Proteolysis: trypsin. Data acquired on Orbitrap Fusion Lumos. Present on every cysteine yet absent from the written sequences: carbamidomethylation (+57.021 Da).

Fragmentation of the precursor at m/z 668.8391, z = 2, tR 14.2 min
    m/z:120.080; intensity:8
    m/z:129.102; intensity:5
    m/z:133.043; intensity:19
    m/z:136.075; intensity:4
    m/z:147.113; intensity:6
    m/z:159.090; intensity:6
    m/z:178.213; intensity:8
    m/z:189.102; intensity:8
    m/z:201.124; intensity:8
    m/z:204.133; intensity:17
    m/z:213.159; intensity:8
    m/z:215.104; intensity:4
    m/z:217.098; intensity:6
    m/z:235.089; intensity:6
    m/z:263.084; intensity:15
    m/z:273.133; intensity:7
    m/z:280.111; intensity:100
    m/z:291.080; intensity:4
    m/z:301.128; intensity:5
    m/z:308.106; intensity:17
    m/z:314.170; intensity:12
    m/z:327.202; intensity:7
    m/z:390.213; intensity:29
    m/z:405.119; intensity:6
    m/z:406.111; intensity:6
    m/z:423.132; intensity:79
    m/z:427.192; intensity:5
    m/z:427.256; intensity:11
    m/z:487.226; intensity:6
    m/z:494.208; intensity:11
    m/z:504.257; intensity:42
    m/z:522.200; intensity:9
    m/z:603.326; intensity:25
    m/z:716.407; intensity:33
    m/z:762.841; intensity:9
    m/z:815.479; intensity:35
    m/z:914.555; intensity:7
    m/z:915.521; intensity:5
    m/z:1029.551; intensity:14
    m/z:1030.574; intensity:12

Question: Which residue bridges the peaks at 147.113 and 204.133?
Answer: The gap equals 57.020 and corresponds to glycine (G), which has a residue mass of 57.021.

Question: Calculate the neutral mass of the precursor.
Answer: M = (m/z − 1.00728) × 2 = 1335.664 Da.

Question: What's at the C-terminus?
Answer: K (lysine).

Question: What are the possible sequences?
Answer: {"CFDVVLVNWGK": "high, 99%"}

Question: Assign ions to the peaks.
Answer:
120.080 F immonium
129.102 y1-H2O
133.043 a1
147.113 y1
159.090 W immonium
204.133 y2
213.159 internal VL
215.104 internal DV
273.133 internal NW-CO
280.111 a2
301.128 internal NW
308.106 b2
314.170 internal DVV
327.202 internal LVN
390.213 y3
405.119 b3-H2O
423.132 b3
427.256 internal DVVL
487.226 y4-NH3
494.208 a4
504.257 y4
522.200 b4
603.326 y5
716.407 y6
815.479 y7
914.555 y8

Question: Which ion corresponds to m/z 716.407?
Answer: For m/z 716.407, the assignment is y6: the last 6 residues (LVNWGK), charge 1+.

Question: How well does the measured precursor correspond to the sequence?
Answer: The computed m/z is 668.8395; the error is therefore -0.7 ppm.

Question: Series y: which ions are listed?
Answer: y1, y2, y3, y4, y5, y6, y7 and y8.

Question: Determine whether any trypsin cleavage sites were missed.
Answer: Missed cleavages: none.